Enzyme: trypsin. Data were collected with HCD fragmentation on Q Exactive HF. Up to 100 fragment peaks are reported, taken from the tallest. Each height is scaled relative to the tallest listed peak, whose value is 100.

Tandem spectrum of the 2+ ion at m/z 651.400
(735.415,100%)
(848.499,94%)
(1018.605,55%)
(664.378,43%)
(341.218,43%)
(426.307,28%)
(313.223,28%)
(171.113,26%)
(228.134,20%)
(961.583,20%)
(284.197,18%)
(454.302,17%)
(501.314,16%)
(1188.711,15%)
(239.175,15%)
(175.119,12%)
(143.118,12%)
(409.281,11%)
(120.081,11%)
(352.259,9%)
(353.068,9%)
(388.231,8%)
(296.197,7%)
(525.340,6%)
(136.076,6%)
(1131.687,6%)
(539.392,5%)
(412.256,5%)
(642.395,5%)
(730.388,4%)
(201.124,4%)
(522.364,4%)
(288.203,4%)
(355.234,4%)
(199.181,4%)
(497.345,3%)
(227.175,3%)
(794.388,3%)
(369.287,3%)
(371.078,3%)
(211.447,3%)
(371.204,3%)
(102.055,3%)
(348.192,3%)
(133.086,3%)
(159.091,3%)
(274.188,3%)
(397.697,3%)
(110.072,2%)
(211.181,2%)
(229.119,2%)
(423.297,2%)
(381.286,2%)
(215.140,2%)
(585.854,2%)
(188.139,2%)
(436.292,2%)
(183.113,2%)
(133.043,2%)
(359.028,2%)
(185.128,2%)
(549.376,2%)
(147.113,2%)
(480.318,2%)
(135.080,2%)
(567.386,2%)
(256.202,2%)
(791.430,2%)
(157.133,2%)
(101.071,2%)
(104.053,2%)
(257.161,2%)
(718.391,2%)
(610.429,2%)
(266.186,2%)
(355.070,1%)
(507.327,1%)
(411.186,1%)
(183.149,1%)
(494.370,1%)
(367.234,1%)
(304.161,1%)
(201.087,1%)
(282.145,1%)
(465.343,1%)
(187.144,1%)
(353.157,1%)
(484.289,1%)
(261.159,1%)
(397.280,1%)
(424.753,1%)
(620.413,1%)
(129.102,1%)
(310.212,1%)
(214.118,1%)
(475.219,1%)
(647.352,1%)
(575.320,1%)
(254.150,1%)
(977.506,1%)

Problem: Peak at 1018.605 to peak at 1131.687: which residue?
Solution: The peaks are 113.082 apart, matching leucine or isoleucine (L/I) with residue mass 113.084.

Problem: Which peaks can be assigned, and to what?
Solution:
y1+ +R: 175.119
y2+ +V: 274.188
y3+ +N: 388.231
y4+ +I: 501.314
y5+ +Y: 664.378
y6+ +A: 735.415
y7+ +L: 848.499
y7++: 424.753
y8+ +L: 961.583
y9+ +G: 1018.605
y10+ +L: 1131.687
y11+ +G: 1188.711
b2+ +IG: 171.113
b3+ +L: 284.197
b4+ +G: 341.218
b5+ +L: 454.302
b6+ +L: 567.386
y2-NH3+: 257.161
y3-NH3+: 371.204
y4-NH3+: 484.289
y5-NH3+: 647.352
y6-NH3+: 718.391
b3-H2O+: 266.186
b5-H2O+: 436.292
b6-H2O+: 549.376
b7-H2O+: 620.413
a2+: 143.118
a3+: 256.202
a4+: 313.223
a5+: 426.307
a6+: 539.392
prec-H2O++: 642.395
internal-LA-CO: 157.133
internal-LA: 185.128
internal-LL-CO: 199.181
internal-NV: 214.118
internal-LL: 227.175
internal-IN: 228.134
internal-LAY: 348.192
internal-GLLA: 355.234
internal-LGLL: 397.280
immonium Y: 136.076

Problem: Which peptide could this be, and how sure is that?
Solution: IGLGLLAYINVR
Confidence: almost certain, 99%

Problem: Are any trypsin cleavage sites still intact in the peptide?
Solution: Zero.

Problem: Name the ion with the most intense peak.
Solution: m/z 735.415 = y6+; the last 6 residues (AYINVR), charge 1+.

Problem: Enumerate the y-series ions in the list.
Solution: y1, y2, y3, y4, y5, y6, y7, y8, y9, y10 and y11.